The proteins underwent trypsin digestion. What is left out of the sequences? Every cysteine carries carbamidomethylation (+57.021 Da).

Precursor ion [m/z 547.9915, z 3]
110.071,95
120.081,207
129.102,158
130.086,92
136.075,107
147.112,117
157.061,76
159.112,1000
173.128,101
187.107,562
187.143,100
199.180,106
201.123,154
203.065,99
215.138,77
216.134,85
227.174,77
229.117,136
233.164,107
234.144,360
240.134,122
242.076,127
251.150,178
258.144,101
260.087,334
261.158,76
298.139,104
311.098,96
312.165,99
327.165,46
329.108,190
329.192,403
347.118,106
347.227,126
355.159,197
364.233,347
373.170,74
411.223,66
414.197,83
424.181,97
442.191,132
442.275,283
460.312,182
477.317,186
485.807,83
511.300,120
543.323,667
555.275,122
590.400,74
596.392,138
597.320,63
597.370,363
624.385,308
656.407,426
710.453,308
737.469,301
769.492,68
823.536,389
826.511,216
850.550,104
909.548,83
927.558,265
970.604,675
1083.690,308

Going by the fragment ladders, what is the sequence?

The precursor sits at m/z 547.9915 with charge 3+, so the neutral mass is 1640.953 Da.

y ions: C-terminus first, starting mass water plus a proton (19.018):
y1 147.112: +128.094 = K
y2 234.144: +87.032 = S
y3 347.227: +113.083 = L/I
y4 460.312: +113.085 = L/I
y5 597.370: +137.058 = H
y6 710.453: +113.083 = L/I
y7 823.536: +113.083 = L/I
y8 970.604: +147.068 = F
y9 1083.690: +113.086 = L/I
Last y ion to MH+: 558.27 = an unresolved gap

The steps fix <gap 558.27>LFLLHLLSK, where a mass stands for residues that they leave open. L stands for leucine or isoleucine, which have the same mass.

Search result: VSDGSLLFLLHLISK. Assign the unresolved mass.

- VSDGSL: calculated 558.265, observed 558.27
Peptide mass: 1640.950 Da (calculated).

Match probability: 99%
Peak assignments:
  110.071 immonium H
  120.081 immonium F
  129.102 y1-18
  130.086 y1-17
  147.112 y1
  159.112 a2
  187.107 b2
  216.134 y2-18
  234.144 y2
  240.134 int(GSL-18)
  242.076 int(SDG-18)
  258.144 int(GSL)
  260.087 int(SDG)
  347.118 int(SDGS)
  347.227 y3
  364.233 int(LLH)
  373.170 int(DGSL)
  460.312 y4
  477.317 int(LLHL)
  485.807 y8^2
  511.300 int(FLLH)
  597.370 y5
  710.453 y6
  823.536 y7
  970.604 y8
  1083.690 y9